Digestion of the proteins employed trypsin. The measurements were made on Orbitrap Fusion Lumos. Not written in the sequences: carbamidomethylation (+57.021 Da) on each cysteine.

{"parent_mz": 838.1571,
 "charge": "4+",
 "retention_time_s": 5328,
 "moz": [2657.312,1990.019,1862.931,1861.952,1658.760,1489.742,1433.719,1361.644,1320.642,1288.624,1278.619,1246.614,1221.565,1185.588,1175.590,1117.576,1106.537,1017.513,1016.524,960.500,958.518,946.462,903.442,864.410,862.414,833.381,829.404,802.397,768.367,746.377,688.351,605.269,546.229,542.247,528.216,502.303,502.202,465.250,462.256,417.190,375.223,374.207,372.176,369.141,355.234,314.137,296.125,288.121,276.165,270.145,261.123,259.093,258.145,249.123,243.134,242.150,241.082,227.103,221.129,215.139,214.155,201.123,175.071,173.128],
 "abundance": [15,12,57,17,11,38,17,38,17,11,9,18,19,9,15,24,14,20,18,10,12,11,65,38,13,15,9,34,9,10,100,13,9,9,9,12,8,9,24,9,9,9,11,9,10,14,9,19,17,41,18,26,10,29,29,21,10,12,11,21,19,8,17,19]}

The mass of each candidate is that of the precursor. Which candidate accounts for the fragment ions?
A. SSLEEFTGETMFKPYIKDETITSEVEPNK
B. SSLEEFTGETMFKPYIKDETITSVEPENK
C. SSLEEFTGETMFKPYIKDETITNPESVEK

It's C: SSLEEFTGETMFKPYIKDETITNPESVEK. b and y ions with a match: 13 for A, 13 for B and 15 for C.

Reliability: firm
Fragment annotation:
* 375.22 = y3
* 462.26 = y4
* 688.35 = y6
* 802.40 = y7
* 903.44 = y8
* 1016.52 = y9
* 1117.58 = y10
* 1246.61 = y11
* 1361.64 = y12
* 1489.74 = y13
* 1862.93 = y16
* 1185.59 = y20^2+
* 1278.62 = y22^2+
* 2657.31 = y23
* 175.07 = b2
* 258.15 = y2-H2O
* 1320.64 = y23-NH3^2+
* 270.15 = b3-H2O
* 173.13 = internal SL-CO
* 201.12 = internal SL
* 215.14 = internal TI
* 221.13 = internal FT-CO
* 227.10 = internal PE
* 241.08 = internal EE-H2O
* 243.13 = internal LE
* 249.12 = internal FT
* 259.09 = internal EE
* 261.12 = internal PY
* 288.12 = internal TGE
* 296.13 = internal PES-H2O
* 314.14 = internal PES
* 372.18 = internal LEE
* 374.21 = internal PYI
* 502.30 = internal KPYI
* 542.25 = internal PESVE
* 746.38 = internal PYIKDE